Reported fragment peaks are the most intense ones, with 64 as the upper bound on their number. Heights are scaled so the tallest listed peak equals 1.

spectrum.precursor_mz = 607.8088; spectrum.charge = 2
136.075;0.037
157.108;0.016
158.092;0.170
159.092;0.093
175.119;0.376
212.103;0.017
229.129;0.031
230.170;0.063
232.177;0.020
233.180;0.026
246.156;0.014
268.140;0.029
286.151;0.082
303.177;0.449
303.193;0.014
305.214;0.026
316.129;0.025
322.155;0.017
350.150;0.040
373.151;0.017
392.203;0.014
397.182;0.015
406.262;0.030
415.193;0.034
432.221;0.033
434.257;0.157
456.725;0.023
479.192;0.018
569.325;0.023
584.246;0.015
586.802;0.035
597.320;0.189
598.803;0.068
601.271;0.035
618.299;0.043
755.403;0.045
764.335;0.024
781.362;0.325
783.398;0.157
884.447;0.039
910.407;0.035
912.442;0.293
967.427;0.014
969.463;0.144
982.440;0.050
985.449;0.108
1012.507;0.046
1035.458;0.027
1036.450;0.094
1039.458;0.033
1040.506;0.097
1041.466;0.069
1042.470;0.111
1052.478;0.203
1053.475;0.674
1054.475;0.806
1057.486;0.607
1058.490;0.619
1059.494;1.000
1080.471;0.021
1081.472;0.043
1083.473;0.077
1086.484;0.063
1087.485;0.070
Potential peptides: {"[+304.2071]-EYWEGAR": "99%"}
Modified residues: a TMTpro tag on the N-terminus | Formula: C49[13C]7H80N12[15N]2O16 | Calculated monoisotopic mass: 1213.6052 Da | Precursor error: -1.8 ppm | Share of listed intensity explained: 38% | Bonds covered: 6 of 6 | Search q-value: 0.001 | Peptide ends: one end was not made by the enzyme | Stretches of unproven order: none
Annotation:
175.119 y1
246.156 y2
303.177 y3
432.221 y4
618.299 y5
781.362 y6
434.257 b1
597.320 b2
783.398 b3
912.442 b4
969.463 b5
1040.506 b6
157.108 y1-H2O
158.092 y1-NH3
229.129 y2-NH3
286.151 y3-NH3
415.193 y4-NH3
601.271 y5-NH3
764.335 y6-NH3
406.262 a1
569.325 a2
755.403 a3
884.447 a4
1012.507 a6
598.803 precursor-H2O 2+
373.151 internal-WEG
479.192 internal-YWE
136.075 Imm-Y
159.092 Imm-W
305.214 intact tag

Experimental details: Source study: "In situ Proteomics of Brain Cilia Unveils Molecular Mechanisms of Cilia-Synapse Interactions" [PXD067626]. This sample is of Mus musculus origin. The sample: extract: streptavidin-enriched biotinylated proteins; fraction: fraction 11. The proteins had been digested by trypsin. The data were collected using HCD fragmentation.